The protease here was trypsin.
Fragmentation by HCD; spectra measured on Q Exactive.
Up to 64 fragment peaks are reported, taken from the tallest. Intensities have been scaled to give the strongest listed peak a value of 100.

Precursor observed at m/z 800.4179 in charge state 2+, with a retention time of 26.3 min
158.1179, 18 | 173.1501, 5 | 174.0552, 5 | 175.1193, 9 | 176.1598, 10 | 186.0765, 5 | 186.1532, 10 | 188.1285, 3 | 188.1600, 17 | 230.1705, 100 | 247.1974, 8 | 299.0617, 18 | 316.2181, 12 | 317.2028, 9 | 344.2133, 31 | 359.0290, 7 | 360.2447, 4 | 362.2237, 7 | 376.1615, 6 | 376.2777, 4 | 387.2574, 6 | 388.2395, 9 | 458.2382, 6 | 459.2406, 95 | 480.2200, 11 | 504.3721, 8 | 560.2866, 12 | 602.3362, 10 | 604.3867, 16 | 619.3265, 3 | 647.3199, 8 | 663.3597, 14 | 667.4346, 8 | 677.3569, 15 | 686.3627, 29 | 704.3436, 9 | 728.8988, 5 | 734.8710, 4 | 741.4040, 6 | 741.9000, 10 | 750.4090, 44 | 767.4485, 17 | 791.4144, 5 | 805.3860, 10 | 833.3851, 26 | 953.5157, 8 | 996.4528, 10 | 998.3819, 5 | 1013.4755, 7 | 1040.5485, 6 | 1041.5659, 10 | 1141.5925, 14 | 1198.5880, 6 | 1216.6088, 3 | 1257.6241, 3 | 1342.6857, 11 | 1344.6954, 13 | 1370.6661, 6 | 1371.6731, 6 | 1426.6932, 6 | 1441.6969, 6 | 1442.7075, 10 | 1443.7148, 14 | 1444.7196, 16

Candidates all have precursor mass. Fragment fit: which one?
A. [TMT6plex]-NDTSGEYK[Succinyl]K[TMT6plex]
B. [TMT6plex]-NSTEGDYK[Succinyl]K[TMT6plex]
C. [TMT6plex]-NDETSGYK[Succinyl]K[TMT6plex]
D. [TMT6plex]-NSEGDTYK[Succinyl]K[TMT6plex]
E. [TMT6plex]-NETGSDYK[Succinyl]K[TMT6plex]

A, which is [TMT6plex]-NDTSGEYK[Succinyl]K[TMT6plex]. The matched b and y ions number 13 for A, 6 for B, 8 for C, 8 for D and 6 for E.

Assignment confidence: 90%
Peak identities: y1 376.28 | y2 604.39 | y3 767.45 | y5 953.52 | y6 1040.55 | y7 1141.59 | b1 344.21 | b2 459.24 | b3 560.29 | b4 647.32 | b5 704.34 | b6 833.39 | b7 996.45 | a1 316.22 | a4 619.33 | a6 805.39 | prec-H2O²⁺ 791.41 | intact tag 230.17